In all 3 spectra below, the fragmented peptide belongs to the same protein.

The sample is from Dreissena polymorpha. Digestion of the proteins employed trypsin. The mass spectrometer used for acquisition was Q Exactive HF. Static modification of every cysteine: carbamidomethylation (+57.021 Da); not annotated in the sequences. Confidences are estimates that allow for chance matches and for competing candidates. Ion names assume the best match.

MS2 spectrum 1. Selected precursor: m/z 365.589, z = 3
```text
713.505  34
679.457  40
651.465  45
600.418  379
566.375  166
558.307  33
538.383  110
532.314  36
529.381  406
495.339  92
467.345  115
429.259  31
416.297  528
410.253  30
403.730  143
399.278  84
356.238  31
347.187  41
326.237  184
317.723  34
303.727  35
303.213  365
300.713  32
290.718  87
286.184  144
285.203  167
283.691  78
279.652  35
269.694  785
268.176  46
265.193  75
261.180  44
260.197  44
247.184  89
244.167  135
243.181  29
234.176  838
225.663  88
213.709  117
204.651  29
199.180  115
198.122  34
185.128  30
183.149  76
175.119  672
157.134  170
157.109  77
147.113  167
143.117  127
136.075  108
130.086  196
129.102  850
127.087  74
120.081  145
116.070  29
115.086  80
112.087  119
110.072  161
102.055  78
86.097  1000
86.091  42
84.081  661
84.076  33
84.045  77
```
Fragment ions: 175.119 y1 | 303.213 y2 | 416.297 y3 | 529.381 y4 | 265.193 y4++ | 600.418 y5 | 300.713 y5++ | 713.505 y6 | 285.203 b2 | 495.339 b4 | 566.375 b5 | 283.691 b5++ | 679.457 b6 | 157.109 y1-H2O | 286.184 y2-NH3 | 268.176 b2-NH3 | 467.345 a4 | 538.383 a5 | 651.465 a6 | 84.081 imm K-NH3 | 86.097 imm L/I | 112.087 imm R-NH3
Peptide: RKPLALIKR
Certainty: 0.99

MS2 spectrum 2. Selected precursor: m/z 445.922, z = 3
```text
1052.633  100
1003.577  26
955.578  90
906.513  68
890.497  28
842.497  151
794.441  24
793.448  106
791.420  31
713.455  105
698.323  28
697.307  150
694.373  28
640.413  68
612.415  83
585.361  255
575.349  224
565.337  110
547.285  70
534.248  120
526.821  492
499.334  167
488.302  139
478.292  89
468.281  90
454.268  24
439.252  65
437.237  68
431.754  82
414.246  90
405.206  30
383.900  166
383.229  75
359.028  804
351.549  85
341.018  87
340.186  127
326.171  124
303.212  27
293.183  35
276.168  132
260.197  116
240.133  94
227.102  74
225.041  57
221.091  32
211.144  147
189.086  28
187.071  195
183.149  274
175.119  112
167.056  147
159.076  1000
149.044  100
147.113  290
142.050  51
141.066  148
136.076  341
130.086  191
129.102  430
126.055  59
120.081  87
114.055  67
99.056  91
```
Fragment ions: 147.113 y1 | 260.197 y2 | 488.302 y4 | 585.361 y5 | 293.183 y5++ | 713.455 y6 | 842.497 y7 | 955.578 y8 | 478.292 y8++ | 1052.633 y9 | 526.821 y9++ | 351.549 y9+++ | 575.349 y10++ | 383.900 y10+++ | 187.071 b2 | 129.102 y1-H2O | 130.086 y1-NH3 | 159.076 a2 | 326.171 int(PEV) | 340.186 int(PLE) | 437.237 int(PPLE) | 439.252 int(PEVI) | 454.268 int(KPEV) | 468.281 int(PLEK) | 565.337 int(PPLEK) | 694.373 int(PLEKPE)
Peptide: DAPPLEKPEVIK
Certainty: 0.99
Looks chimeric with: RISGLIYEETR (3+, m/z 446.24): 175.119 y1 | 276.168 y2 | 405.206 y3 | 414.246 b4 | 534.248 y4 | 640.413 b6

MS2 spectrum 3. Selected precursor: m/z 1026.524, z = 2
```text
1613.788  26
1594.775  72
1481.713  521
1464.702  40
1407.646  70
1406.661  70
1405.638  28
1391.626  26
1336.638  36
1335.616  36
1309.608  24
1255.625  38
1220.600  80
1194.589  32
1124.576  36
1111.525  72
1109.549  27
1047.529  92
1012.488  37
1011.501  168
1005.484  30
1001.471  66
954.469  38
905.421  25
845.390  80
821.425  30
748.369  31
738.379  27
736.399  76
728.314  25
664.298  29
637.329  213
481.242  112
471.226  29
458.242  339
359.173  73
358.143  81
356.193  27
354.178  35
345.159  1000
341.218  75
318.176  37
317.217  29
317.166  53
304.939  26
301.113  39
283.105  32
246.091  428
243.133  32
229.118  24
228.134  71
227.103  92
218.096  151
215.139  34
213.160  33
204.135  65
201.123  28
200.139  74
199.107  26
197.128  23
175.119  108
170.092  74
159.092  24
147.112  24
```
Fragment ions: 147.112 y1 | 204.135 y2 | 318.176 y3 | 481.242 y4 | 637.329 y6 | 736.399 y7 | 954.469 y9 | 1011.501 y10 | 1124.576 y11 | 1255.625 y12 | 1481.713 y14 | 246.091 b2 | 345.159 b3 | 458.242 b4 | 1464.702 y14-NH3 | 218.096 a2 | 317.166 a3 | 199.107 int(PE-CO) | 213.160 int(VI) | 227.103 int(PE) | 358.143 int(PEM) | 471.226 int(IPEM)
Peptide: NMVIIPEMIGSMVGVYNGK
Certainty: 0.99

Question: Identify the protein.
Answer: 40S ribosomal protein S15 (DPMN_107047, A0A9D4QKN1).

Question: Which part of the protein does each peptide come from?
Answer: RKPLALIKR (51-59), DAPPLEKPEVIK (66-77), NMVIIPEMIGSMVGVYNGK (82-100).

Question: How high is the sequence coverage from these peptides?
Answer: The peptides include 40 of the 145 residues of the protein (28%).